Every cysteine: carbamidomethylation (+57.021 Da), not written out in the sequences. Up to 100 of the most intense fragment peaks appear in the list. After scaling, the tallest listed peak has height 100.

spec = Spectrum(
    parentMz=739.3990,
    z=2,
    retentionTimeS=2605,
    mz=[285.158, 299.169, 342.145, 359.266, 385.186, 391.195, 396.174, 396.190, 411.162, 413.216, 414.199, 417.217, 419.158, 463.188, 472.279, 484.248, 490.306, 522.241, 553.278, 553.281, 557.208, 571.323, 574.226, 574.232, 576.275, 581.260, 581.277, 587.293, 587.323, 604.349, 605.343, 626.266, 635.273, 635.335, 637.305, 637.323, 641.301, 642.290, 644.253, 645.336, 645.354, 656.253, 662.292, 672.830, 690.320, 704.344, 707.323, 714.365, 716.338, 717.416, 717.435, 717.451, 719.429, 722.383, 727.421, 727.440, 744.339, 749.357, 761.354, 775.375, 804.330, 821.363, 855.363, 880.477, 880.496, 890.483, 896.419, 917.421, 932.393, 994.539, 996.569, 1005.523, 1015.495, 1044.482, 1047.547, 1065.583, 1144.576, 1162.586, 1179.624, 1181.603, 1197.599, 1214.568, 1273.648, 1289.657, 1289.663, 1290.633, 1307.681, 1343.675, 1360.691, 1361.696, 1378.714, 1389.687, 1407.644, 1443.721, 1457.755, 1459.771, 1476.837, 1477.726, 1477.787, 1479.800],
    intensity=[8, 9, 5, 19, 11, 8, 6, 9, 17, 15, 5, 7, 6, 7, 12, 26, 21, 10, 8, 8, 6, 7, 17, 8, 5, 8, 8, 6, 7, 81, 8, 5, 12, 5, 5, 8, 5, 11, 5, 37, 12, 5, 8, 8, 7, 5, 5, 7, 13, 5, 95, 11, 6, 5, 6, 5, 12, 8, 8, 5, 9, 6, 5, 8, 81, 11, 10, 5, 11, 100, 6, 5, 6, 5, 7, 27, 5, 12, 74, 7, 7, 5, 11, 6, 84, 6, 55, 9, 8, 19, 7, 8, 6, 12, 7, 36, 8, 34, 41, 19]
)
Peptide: VAQNANYINMLVK (confidence 99%)
Modified residues: none
Error: +5.1 ppm
Explained intensity: 50%
Bonds covered: 10 of 12
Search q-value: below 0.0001
Precursor neutral mass: 1476.783 Da
Residues the ladder does not order: L11-K13
What each peak is: 994.539 y8 | 717.435 y6 | 880.496 y7 | 604.349 y5 | 1179.624 y10 | 1307.681 y11 | 1477.787 parent | 1065.583 y9 | 484.248 b5 | 490.306 y4 | 359.266 y3 | 1361.696 y12-NH3 | 413.216 b4 | 1162.586 y10-NH3 | 744.339 b7-NH3 | 385.186 internal-AQNA | 522.241 internal-YINM | 396.190 b4-NH3 | 299.169 b3 | 761.354 b7 | 391.195 internal-NYI | 581.260 b6-NH3 | 587.323 y5-NH3 | 1378.714 y12

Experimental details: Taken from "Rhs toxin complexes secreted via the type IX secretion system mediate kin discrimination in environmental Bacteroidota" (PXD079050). Organism: Chryseobacterium nematophagum. Recorded for this sample: material: culture supernatant (secreted proteins); time: overnight culture; extract: TCA precipitation. The protease used was trypsin. Instrument of acquisition: timsTOF HT.